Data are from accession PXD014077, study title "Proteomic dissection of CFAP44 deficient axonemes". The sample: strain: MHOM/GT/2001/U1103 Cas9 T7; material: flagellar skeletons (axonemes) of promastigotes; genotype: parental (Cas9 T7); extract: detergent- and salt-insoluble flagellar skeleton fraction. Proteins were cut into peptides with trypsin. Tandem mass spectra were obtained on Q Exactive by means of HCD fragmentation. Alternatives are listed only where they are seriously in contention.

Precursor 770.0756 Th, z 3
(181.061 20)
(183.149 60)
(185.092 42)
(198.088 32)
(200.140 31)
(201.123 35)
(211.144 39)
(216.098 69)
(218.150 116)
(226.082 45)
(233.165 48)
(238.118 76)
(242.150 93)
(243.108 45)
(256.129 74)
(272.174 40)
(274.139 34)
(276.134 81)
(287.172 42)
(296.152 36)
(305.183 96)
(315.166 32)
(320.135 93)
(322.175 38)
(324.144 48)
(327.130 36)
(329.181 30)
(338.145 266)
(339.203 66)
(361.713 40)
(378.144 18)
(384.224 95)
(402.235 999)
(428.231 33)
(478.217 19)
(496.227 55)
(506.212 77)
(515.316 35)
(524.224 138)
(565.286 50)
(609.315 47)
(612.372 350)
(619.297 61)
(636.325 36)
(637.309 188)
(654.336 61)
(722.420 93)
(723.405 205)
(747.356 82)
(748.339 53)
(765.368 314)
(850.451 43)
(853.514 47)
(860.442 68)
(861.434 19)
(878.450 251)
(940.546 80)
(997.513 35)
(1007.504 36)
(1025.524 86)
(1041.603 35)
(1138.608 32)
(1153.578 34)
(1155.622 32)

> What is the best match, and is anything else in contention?
#1 EAHWLQLFQNTSIQPIPSAK (confidence 99%)

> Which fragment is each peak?
183.15 [internal PI-CO]; 185.09 [internal PS]; 198.09 [internal NT-H2O]; 200.14 [y2-H2O]; 201.12 [y2-NH3]; 211.14 [internal PI]; 216.10 [internal NT]; 218.15 [y2]; 238.12 [internal PSA-H2O]; 242.15 [internal LQ]; 243.11 [internal QN]; 256.13 [internal PSA]; 276.13 [internal FQ]; 287.17 [y3-H2O]; 296.15 [internal HW-CO]; 305.18 [y3]; 320.14 [b3-H2O]; 324.14 [internal HW]; 329.18 [internal SIQ]; 338.15 [b3]; 339.20 [internal IQP]; 361.71 [y7-H2O++]; 384.22 [y4-H2O]; 402.24 [y4]; 428.23 [internal WLQ]; 496.23 [a4]; 506.21 [b4-H2O]; 515.32 [y5]; 524.22 [b4]; 565.29 [internal HWLQ]; 609.32 [a5]; 612.37 [y6]; 619.30 [b5-H2O]; 637.31 [b5]; 722.42 [y7-H2O]; 723.41 [y7-NH3]; 747.36 [b6-H2O]; 748.34 [b6-NH3]; 765.37 [b6]; 850.45 [a7]; 853.51 [y8]; 860.44 [b7-H2O]; 861.43 [b7-NH3]; 878.45 [b7]; 940.55 [y9]; 1007.50 [b8-H2O]; 1025.52 [b8]; 1041.60 [y10]; 1138.61 [y11-NH3]; 1153.58 [b9]

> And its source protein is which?
Dynein heavy chain (LMXM_14_1060, E9APV2), residues 778 to 797.

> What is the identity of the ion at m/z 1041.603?
The m/z 1041.603 peak is y10, meaning the last 10 residues (TSIQPIPSAK), charge 1+.

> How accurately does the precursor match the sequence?
m/z (calc) = 770.0743; error = +1.6 ppm.

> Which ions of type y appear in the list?
y2, y3, y4, y5, y6, y8, y9 and y10.